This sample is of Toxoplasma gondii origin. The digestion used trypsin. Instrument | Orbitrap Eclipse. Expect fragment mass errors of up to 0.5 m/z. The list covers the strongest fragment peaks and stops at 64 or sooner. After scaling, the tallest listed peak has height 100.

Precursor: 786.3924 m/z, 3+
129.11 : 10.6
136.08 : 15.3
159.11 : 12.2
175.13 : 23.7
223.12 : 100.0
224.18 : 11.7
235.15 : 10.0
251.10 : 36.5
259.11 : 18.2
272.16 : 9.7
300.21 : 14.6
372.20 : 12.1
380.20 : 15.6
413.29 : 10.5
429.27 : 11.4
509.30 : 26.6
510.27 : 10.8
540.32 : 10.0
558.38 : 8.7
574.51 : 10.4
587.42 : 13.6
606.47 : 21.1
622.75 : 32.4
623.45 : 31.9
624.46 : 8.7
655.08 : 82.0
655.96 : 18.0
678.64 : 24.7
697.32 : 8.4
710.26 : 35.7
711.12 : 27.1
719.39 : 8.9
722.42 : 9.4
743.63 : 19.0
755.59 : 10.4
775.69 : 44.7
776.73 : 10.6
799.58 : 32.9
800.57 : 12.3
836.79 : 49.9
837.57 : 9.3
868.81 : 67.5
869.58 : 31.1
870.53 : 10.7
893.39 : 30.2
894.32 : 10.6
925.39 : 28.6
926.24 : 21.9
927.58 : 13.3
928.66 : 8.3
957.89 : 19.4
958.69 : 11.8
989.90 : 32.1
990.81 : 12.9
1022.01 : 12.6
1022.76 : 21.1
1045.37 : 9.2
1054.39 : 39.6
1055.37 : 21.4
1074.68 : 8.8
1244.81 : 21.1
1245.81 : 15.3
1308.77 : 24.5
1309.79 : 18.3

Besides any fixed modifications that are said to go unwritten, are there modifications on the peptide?
Yes, this peptide has oxidation on M11.

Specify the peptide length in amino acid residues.
Length: 19 residues.

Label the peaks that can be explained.
- 175.13: y1
- 587.42: y5
- 799.58: y7
- 927.58: y8
- 1074.68: y9
- 606.47: y10++
- 1308.77: y11
- 655.08: y11++
- 775.69: y13++
- 868.81: y14++
- 925.39: y15++
- 989.90: y16++
- 1054.39: y17++
- 251.10: b2
- 380.20: b3
- 509.30: b4
- 272.16: y2-H2O
- 223.12: a2
- 136.08: immonium Y
- 159.11: immonium W
- 510.27: b4 iso1
- 800.57: y7 iso1
- 928.66: y8 iso1
- 1309.79: y11 iso1

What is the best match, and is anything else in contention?
SYEELWLQPHM[+15.9949]KPDIIADR, very strong, 99%

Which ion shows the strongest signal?
Identity of m/z 223.12: a2 - the first 2 residues (SY), charge 1+, minus CO.

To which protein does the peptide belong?
Uncharacterized protein (TGME49_234250, S8ETW5), residues 1301 to 1319.

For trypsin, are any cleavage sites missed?
It has none.